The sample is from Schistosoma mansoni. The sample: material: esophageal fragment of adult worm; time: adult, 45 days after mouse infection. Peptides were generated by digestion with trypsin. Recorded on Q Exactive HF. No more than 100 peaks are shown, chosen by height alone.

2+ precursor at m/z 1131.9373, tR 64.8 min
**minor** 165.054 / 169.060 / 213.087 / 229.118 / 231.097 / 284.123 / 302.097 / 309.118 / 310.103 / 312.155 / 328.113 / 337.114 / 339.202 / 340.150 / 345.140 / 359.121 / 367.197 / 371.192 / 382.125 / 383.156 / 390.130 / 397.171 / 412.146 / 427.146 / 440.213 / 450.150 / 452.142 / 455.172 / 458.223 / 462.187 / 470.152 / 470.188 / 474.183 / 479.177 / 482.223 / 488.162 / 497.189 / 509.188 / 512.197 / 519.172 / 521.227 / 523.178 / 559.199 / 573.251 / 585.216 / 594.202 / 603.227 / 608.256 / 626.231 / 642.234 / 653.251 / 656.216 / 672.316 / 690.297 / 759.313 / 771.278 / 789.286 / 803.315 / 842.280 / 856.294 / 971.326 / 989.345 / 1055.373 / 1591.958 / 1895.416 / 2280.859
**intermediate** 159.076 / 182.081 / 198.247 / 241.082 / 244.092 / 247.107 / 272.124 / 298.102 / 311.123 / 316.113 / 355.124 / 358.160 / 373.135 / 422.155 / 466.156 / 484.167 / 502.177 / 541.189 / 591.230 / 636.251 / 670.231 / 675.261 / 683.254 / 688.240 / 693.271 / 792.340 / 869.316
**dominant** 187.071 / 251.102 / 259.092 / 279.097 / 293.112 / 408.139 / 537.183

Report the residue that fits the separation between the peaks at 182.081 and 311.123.
Gap of 129.042 observed, consistent with residue mass 129.043 for glutamate (E).

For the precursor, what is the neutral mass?
From (m/z − 1.00728) × 2 we get 2261.860 Da.

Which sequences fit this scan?
DYEEVGVDSVDGEGEGEGEEY
P(correct): 99%
Alternative assignments: n/a

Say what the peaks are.
293.112: y2-H2O, 251.102: a2, 537.183: b4, 279.097: b2, 187.071: internal GE, 408.139: b3, 259.092: internal EE, 316.113: internal EGE, 693.271: b6, 182.081: y1, 298.102: internal EGE-H2O, 241.082: internal EE-H2O, 422.155: y3-H2O, 636.251: b5, 373.135: internal GEGE, 792.340: b7, 244.092: internal GEG, 683.254: y6, 159.076: internal GE-CO, 358.160: internal EEV, 869.316: y8, 272.124: internal GVD, 311.123: y2, 675.261: b6-H2O, 371.192: internal VGVD, 519.172: b4-H2O, 340.150: internal EEV-H2O, 479.177: y4-H2O, 509.188: a4, 302.097: internal DGE, 231.097: internal EE-CO, 497.189: y4, 229.118: internal EV, 1055.373: y10, 390.130: b3-H2O, 626.231: y5, 359.121: internal DGEG, 608.256: a5, 521.227: internal YEEV, 169.060: internal GE-H2O